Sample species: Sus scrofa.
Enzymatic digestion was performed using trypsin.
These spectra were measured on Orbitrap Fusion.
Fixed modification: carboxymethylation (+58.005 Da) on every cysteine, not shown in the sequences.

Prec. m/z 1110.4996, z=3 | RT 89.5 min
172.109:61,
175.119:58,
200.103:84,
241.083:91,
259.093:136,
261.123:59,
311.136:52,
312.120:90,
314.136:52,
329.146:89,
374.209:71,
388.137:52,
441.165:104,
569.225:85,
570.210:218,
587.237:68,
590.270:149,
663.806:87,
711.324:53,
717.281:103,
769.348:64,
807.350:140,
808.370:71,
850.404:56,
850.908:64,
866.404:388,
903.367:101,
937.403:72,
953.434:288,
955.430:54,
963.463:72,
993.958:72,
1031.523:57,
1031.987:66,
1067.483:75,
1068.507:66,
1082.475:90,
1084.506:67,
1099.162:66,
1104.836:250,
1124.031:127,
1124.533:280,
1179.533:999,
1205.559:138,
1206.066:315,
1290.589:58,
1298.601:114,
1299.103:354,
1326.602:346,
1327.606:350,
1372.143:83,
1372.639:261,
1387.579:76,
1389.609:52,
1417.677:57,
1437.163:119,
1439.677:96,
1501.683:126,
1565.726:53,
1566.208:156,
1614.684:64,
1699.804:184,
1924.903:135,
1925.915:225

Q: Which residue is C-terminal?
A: Arginine [R].

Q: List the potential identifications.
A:
- QAEEEFWYGQHPQPYIFPESPGGTSYER (prob. 99%)

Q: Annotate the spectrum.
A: a2 at 172.11 | y1 at 175.12 | b2 at 200.10 | int(EE-H2O) at 241.08 | int(EE) at 259.09 | int(PY) at 261.12 | b3-H2O at 311.14 | b3-NH3 at 312.12 | int(PES) at 314.14 | b3 at 329.15 | int(PYI) at 374.21 | int(EEE) at 388.14 | b4-NH3 at 441.17 | b5-H2O at 569.23 | b5-NH3 at 570.21 | b5 at 587.24 | y11++ at 590.27 | y12++ at 663.81 | b6-NH3 at 717.28 | y7 at 769.35 | y15++ at 850.40 | y15++ iso1 at 850.91 | y8 at 866.40 | b15-NH3++ at 937.40 | y9 at 953.43 | b17-NH3++ at 1067.48 | y10 at 1082.48 | parent-NH3+++ at 1104.84 | y20++ at 1124.03 | y20++ iso1 at 1124.53 | y11 at 1179.53 | y21++ at 1205.56 | y21++ iso1 at 1206.07 | y22++ at 1298.60 | y12 at 1326.60 | y12 iso1 at 1327.61 | y23++ at 1372.14 | y23++ iso1 at 1372.64 | b11-H2O at 1387.58 | y13 at 1439.68 | y15 at 1699.80 | y17 at 1924.90 | y17 iso1 at 1925.92

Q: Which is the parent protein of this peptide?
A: NADH dehydrogenase [ubiquinone] 1 beta subcomplex subunit 9 (A0A8D1V2C8), residues 108 to 135; it is shared, with other genes numbering 7.